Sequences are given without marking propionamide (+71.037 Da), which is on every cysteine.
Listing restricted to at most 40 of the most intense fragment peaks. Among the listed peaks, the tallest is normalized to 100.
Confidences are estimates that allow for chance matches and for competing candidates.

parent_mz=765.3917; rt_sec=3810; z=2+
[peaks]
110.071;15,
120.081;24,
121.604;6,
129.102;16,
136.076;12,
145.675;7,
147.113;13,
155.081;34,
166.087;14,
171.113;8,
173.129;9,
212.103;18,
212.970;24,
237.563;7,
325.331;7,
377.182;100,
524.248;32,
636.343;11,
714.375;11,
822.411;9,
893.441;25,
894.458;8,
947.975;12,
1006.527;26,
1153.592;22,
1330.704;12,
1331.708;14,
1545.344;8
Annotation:
y1	166.09
y4	377.18
y5	524.25
b6	636.34
b8	822.41
b9	893.44
b10	1006.53
b11	1153.59
int. PG	155.08
int. AV	171.11
int. PGG	212.10
imm(H)	110.07
imm(F)	120.08
Peptide call: LTAVNHDAAIFPGGF - 90%
Elemental formula: C71H104N18O20
Monoisotopic mass: 1528.7674 Da
Share of listed intensity explained: 67%
Backbone bonds with an ion: 6 of 14
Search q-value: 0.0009
Measured neutral mass: 1528.769 Da
Cleavage: one end was not made by the enzyme
Residues the ladder does not order: L1-H6, D7-A8, P12-G14

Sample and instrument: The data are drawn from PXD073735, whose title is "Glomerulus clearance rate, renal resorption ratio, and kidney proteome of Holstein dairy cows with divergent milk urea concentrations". The biological material was derived from Bos taurus. Sample conditions: strain: German Holstein; material: kidney cortex and medulla; medium: total mixed ration, 15% crude protein. Protease: trypsin. Measured on Q Exactive HF.